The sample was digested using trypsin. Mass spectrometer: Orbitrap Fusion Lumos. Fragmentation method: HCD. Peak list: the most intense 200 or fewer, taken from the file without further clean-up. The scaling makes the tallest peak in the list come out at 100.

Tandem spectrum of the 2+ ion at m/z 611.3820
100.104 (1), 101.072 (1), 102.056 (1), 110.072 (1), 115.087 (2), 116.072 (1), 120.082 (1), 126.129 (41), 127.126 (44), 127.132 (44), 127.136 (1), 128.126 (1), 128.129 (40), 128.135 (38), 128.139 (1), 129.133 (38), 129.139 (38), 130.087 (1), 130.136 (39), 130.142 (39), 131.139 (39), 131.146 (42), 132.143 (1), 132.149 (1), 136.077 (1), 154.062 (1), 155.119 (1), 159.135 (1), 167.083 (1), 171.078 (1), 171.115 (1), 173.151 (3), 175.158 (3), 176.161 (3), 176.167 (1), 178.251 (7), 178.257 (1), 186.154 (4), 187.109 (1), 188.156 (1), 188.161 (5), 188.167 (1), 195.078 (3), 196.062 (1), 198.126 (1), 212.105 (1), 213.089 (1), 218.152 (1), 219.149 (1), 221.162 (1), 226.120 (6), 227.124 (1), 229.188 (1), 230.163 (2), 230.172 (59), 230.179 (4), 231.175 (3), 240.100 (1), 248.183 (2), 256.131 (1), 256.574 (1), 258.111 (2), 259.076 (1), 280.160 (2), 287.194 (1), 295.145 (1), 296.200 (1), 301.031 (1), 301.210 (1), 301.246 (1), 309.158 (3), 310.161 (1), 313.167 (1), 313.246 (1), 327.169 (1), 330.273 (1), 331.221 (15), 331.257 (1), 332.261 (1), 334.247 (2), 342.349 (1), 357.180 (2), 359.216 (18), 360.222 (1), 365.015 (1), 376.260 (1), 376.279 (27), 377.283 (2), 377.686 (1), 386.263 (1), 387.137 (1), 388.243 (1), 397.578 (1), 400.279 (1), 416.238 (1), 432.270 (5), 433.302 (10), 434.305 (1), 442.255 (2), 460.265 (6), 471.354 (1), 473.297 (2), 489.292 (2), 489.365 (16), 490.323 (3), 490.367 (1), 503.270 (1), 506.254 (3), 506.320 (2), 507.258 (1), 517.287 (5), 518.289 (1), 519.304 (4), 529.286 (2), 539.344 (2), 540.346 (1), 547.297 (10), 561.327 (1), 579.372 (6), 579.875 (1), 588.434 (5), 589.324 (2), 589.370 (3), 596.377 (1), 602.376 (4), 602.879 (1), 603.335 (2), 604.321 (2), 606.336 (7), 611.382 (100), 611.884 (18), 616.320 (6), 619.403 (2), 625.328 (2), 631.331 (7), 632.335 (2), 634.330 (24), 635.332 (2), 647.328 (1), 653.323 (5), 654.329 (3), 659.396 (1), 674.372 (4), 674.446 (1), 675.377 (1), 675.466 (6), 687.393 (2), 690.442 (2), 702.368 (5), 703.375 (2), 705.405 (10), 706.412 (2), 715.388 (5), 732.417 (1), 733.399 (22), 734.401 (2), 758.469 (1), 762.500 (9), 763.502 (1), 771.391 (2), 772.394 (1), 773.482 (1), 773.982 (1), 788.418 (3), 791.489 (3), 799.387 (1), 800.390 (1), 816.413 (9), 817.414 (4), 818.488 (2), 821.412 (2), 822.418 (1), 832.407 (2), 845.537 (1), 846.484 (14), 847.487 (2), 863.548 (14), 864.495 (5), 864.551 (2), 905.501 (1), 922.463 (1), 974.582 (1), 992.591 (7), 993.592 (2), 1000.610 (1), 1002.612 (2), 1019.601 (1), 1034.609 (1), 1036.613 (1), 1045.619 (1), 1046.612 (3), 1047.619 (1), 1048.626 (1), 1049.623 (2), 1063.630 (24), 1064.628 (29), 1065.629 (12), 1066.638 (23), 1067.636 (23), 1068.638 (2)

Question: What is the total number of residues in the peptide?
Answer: It has 7 residues.

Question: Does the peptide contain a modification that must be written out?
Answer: Yes, the following: a TMT 6/10/11-plex tag on the N-terminus and a TMT 6/10/11-plex tag on K7.

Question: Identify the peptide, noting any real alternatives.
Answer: [TMT6plex]-ETSSVLK[TMT6plex], 99%

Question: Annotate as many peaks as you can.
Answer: 102.056 [immonium E], 126.129 [reporter], 127.126 [reporter], 127.132 [reporter], 127.136 [reporter], 128.126 [reporter], 128.129 [reporter], 128.135 [reporter], 128.139 [reporter], 129.133 [reporter], 129.139 [reporter], 130.136 [reporter], 130.142 [reporter], 131.139 [reporter], 131.146 [reporter], 132.143 [reporter M+1], 132.149 [reporter M+1], 230.172 [cleaved tag], 231.175 [cleaved tag M+1], 331.221 [a1], 359.216 [b1], 360.222 [b1 M+1], 376.279 [y1], 377.283 [y1 M+1], 442.255 [b2-H2O], 460.265 [b2], 471.354 [y2-H2O], 489.365 [y2], 490.367 [y2 M+1], 519.304 [a3], 529.286 [b3-H2O], 547.297 [b3], 588.434 [y3], 602.376 [precursor-H2O^2+], 602.879 [precursor-H2O^2+ M+1], 606.336 [a4], 611.382 [precursor^2+], 611.884 [precursor^2+ M+1], 616.320 [b4-H2O], 634.330 [b4], 635.332 [b4 M+1], 675.466 [y4], 705.405 [a5], 706.412 [a5 M+1], 715.388 [b5-H2O], 733.399 [b5], 734.401 [b5 M+1], 762.500 [y5], 763.502 [y5 M+1], 818.488 [a6], 845.537 [y6-H2O], 846.484 [b6], 847.487 [b6 M+1], 863.548 [y6], 864.551 [y6 M+1]

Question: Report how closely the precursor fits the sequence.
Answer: Taking 611.3764 as the calculated m/z, the error equals +9.2 ppm.

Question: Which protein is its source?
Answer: Type I restriction enzyme endonuclease subunit (Dhaf_3955, B8FSI0), residues 949 to 955.

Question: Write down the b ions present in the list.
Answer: b1, b2, b3, b4, b5 and b6.

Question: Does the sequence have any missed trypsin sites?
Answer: None.